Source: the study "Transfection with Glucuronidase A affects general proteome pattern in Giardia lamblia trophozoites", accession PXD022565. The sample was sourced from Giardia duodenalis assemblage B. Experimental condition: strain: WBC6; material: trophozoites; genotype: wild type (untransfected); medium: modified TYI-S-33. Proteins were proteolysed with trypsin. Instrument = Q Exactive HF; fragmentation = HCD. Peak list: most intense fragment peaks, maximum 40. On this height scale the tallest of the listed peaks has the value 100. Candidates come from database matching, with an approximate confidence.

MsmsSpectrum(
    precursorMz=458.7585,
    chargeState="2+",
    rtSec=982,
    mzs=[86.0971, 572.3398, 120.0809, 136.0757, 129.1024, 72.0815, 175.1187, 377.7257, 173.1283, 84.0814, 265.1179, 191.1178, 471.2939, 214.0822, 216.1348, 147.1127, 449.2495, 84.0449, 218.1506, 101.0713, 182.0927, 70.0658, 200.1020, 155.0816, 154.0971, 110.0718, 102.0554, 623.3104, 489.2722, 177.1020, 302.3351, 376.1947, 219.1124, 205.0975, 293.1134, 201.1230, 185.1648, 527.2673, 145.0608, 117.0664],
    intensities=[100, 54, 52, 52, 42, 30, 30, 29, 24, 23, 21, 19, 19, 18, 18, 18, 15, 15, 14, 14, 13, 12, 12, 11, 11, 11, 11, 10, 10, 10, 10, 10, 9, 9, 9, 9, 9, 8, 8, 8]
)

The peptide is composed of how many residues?
It has 10 residues.

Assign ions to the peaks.
147.1127 y1, 218.1506 y2, 471.2939 y5, 572.3398 y6, 145.0608 b2, 129.1024 y1-H2O, 201.1230 y2-NH3, 377.7257 y8-H2O++, 214.0822 b3-H2O, 117.0664 a2, 70.0658 Imm-P, 72.0815 Imm-V, 84.0814 Imm-K-NH3, 86.0971 Imm-L/I

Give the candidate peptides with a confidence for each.
1) GSSITGPVAK (prob. 0.99)

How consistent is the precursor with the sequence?
That is an error of -0.1 ppm, since the calculated m/z is 458.7585.

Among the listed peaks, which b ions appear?
b2.